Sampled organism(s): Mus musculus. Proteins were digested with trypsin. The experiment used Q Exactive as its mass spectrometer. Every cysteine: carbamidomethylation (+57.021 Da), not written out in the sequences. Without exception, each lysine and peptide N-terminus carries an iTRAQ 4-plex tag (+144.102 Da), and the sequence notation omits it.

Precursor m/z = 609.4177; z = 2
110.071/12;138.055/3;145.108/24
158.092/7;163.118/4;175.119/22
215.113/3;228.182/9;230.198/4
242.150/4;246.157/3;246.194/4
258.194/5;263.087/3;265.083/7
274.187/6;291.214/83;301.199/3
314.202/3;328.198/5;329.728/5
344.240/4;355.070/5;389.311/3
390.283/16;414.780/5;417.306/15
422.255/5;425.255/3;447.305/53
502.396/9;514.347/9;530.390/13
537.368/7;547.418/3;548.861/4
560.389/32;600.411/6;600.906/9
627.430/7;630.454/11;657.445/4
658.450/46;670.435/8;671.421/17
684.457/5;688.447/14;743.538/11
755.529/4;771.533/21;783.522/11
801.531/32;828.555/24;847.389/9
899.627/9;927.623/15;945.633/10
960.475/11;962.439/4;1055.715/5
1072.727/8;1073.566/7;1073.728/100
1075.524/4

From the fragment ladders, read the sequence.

The precursor ion (m/z 609.4177, charge 2+) has a neutral mass of 1216.821 Da.

y series, read from the C-terminus, starting from water plus a proton (19.018):
y1 291.214: +272.196 = K(+144.10)
y2 390.283: +99.069 = V
y3 447.305: +57.022 = G
y4 560.389: +113.084 = L/I
y5 688.447: +128.058 = Q
y6 801.531: +113.084 = L/I
Taking the last y ion from MH+ leaves 416.30 = K(+144.10) with the terminal +144.10

b series, read from the N-terminus, starting from a proton (1.007):
b1 417.306: +416.299 = K(+144.10) with the terminal +144.10
b2 530.390: +113.084 = L/I
b3 658.450: +128.060 = Q
b4 771.533: +113.083 = L/I
b5 828.555: +57.022 = G
b6 927.623: +99.068 = V
MH+ minus water minus the last b ion: 272.19 = K(+144.10)

The matched peptide is KLQIGVK, calculated mass 1216.823 Da. Note that the steps do not separate L from I.

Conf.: high
Marked peaks:
tag ion	145.108
internal-LQ	242.150
y1-NH3	274.187
y1	291.214
a1	389.311
y2	390.283
b5++	414.780
b1	417.306
y3	447.305
a2	502.396
b2	530.390
y4	560.389
parent-H2O++	600.411
parent-NH3++	600.906
a3	630.454
b3	658.450
y5-NH3	671.421
y5	688.447
a4	743.538
b4	771.533
y6	801.531
b5	828.555
a6	899.627
b6	927.623